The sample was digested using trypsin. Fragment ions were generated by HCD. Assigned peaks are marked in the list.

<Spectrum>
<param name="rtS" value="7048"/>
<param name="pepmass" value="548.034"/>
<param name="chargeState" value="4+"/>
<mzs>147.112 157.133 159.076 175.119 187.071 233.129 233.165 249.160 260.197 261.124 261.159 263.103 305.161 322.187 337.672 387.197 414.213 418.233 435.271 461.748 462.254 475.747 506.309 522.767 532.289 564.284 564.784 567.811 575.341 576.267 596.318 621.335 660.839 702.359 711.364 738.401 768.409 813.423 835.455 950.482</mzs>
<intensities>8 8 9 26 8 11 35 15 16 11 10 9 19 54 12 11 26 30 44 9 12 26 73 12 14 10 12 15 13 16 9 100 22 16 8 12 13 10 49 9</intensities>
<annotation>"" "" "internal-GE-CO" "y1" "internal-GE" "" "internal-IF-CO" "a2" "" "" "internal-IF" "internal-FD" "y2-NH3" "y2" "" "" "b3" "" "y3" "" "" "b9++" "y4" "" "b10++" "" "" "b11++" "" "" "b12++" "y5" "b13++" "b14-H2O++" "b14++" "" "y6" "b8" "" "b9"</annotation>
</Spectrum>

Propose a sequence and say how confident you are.
YIHSVGVGHLAGETFDAIFR
Est. probability: 0.99